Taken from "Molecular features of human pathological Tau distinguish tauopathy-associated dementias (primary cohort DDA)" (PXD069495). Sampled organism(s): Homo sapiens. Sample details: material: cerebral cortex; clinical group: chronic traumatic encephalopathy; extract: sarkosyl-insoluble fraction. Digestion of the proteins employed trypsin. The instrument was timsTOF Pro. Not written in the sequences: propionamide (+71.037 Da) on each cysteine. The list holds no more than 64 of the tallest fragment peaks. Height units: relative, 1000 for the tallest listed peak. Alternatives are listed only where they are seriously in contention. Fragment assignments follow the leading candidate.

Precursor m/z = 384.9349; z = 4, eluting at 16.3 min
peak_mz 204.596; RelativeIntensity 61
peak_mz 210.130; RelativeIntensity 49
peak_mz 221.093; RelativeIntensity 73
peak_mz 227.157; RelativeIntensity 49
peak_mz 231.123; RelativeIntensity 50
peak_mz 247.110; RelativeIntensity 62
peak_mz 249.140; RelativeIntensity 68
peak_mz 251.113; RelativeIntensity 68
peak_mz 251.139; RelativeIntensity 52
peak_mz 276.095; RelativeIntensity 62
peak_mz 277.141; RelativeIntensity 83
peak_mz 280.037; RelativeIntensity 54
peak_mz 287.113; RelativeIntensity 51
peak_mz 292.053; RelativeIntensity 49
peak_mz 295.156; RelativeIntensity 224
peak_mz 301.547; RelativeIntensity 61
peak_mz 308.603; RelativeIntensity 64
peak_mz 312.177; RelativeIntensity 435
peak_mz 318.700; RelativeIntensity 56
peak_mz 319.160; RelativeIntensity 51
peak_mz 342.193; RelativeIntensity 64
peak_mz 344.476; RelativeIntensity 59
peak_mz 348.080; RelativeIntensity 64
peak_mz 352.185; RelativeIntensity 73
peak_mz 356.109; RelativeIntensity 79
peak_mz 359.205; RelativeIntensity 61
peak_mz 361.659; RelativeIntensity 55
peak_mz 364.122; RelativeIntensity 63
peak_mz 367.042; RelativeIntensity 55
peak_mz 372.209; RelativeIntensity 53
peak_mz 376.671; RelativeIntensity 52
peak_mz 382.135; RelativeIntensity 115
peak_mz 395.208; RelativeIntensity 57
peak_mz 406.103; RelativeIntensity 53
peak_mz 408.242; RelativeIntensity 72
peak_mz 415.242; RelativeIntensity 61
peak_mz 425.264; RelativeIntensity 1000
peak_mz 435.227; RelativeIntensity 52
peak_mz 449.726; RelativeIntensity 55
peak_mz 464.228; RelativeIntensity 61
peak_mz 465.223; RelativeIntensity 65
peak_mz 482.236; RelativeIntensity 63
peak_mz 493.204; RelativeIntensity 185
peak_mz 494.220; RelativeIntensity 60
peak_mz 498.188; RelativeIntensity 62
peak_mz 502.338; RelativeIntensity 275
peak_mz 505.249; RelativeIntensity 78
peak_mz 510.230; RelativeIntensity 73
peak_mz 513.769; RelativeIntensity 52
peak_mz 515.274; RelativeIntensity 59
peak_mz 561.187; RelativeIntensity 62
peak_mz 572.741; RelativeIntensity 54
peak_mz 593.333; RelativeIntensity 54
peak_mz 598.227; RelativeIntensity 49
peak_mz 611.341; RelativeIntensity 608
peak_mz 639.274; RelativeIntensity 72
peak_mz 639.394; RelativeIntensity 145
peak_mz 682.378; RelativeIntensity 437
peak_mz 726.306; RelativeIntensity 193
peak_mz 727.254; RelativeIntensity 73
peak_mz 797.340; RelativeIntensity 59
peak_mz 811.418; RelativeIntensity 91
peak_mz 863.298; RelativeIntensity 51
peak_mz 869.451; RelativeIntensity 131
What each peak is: y(2) at 312.177, y(3) at 425.264, y(4) at 611.341, y(5) at 682.378, y(6) at 811.418, y(7) 2+ at 449.726, b(3) at 395.208, b(4) at 510.230, b(5) at 639.274, b(6) at 726.306, y(2)-NH3 at 295.156, y(3)-NH3 at 408.242, y(4)-H2O at 593.333, y(8)-H2O 2+ at 505.249, b(4)-NH3 at 493.204, b(4)-NH3 2+ at 247.110, a(4) at 482.236, HED-H2O internal at 364.122, HED internal at 382.135
Match: KHEDESEAWLHR
Chance of being right: 99%
Modified residues: none; Calculated monoisotopic mass: 1535.7117 Da; Precursor error: -0.8 ppm; Matched intensity: 56%; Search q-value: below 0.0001; Taxon: Homo sapiens